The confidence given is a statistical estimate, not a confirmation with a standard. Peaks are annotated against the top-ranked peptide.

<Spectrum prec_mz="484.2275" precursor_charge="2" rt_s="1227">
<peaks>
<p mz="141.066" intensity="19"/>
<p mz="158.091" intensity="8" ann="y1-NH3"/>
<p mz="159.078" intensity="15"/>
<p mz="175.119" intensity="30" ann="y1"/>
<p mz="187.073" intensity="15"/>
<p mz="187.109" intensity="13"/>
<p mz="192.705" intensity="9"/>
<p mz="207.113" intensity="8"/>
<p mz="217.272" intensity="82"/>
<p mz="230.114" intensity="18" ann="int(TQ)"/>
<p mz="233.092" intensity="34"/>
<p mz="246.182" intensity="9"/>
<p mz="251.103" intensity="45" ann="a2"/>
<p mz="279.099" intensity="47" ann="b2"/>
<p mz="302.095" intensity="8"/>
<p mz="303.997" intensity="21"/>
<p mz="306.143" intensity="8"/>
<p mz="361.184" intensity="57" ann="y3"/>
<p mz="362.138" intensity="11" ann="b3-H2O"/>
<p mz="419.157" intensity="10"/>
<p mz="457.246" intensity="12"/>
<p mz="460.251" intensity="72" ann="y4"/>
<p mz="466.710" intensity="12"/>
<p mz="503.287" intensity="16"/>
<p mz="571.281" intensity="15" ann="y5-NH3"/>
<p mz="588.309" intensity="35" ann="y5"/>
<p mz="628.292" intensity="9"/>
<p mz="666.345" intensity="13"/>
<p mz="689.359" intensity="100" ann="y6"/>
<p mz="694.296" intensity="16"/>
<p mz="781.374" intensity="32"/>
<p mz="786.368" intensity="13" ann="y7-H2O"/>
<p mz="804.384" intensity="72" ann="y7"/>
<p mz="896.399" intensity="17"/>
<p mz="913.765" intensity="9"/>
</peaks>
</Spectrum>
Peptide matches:
  YDTQVGER - 99%
Formula: C40H62N12O16 | Theoretical neutral mass: 966.4407 Da | Mass error: -0.2 ppm | Share of listed intensity explained: 58% | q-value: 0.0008
Another precursor seems to contribute: ADDYEQVK, 2+, precursor 484.22. Ions: b2 187.073, y2 246.182, y4 503.287, y5 666.345, y6 781.374, y7 896.399

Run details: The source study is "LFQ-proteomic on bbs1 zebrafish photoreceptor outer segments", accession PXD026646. Sample source (organism): Danio rerio. Sample conditions: material: photoreceptor outer segments (retina); genotype: bbs1 knockout; time: adult, 5 months; extract: sucrose gradient enriched outer segments. The peptides result from digestion with trypsin. Spectra were acquired by HCD fragmentation; the instrument was Q Exactive HF.